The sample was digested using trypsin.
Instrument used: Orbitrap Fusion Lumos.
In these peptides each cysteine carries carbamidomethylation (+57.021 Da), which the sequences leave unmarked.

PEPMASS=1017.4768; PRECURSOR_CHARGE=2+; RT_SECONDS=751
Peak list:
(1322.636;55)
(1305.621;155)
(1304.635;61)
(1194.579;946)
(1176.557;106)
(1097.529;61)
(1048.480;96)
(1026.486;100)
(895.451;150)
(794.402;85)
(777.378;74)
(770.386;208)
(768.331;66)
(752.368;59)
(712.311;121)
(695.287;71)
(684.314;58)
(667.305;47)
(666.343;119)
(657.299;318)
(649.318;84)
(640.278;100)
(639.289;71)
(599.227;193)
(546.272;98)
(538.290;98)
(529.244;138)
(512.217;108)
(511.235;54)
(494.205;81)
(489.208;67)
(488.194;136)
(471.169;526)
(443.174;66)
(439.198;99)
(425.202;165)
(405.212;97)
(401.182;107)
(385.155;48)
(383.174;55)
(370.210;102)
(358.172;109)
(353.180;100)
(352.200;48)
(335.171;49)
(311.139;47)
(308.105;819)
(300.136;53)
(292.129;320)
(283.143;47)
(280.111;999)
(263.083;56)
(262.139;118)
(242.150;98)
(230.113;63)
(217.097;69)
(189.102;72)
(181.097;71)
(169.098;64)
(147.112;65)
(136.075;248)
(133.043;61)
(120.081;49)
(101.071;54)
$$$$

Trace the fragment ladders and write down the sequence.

The precursor is at m/z 1017.4768, its charge is 2+, and its neutral mass is 2032.939 Da.

y ladder, starting at 19.018 for water plus a proton, read from the C-terminus:
y1 147.112: +128.094 = K
y2 262.139: +115.027 = D
y3 425.202: +163.063 = Y
y4 538.290: +113.088 = L/I
y5 666.343: +128.053 = Q
y6 794.402: +128.059 = Q
y7 895.451: +101.049 = T
y8 1026.486: +131.035 = M
y9 1097.529: +71.043 = A
y10 1194.579: +97.050 = P
y11 1322.636: +128.057 = Q
Gap between the last y ion and the whole peptide (MH+): 711.31 = a gap, left open

The b series is read from the N-terminus and starts from a proton (1.007):
b2 308.105: +307.098 = a gap (could be C(+57.02) + F, in either order)
b3 471.169: +163.064 = Y
b4 599.227: +128.058 = Q
b5 712.311: +113.084 = L/I

Putting the steps together: <gap 307.098>YQLQPAMTQQLYDK. This is not a full sequence. Read L as L or I.

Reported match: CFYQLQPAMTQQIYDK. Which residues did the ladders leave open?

307.098 Da is C(cam)F, whose residues add up to 307.099.
The whole peptide comes to 2032.939 Da, against 2032.939 measured.

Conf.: secure
Labelled peaks: 280.11 = a2, 1194.58 = y10, 308.11 = b2, 471.17 = b3, 292.13 = internal-YQ, 657.30 = internal-PAMTQQ, 136.08 = Y immonium, 599.23 = b4, 425.20 = y3, 1305.62 = y11-NH3, 895.45 = y7, 529.24 = internal-PAMTQ, 712.31 = b5, 666.34 = y5, 262.14 = y2, 358.17 = internal-TQQ, 401.18 = internal-PAMT, 370.21 = internal-QLQ, 1026.49 = y8, 439.20 = internal-FYQ, 538.29 = y4, 242.15 = internal-QL, 405.21 = internal-YQL, 794.40 = y6, 649.32 = y5-NH3, 777.38 = y6-NH3, 695.29 = b5-NH3, 489.21 = internal-MTQQ, 443.17 = a3, 147.11 = y1, 169.10 = internal-PA, 230.11 = internal-TQ, 1097.53 = y9, 1304.64 = y11-H2O, 133.04 = a1, 684.31 = a5, 1322.64 = y11, 101.07 = Q immonium, 300.14 = internal-PAM, 120.08 = F immonium, 283.14 = internal-FY-CO, 311.14 = internal-FY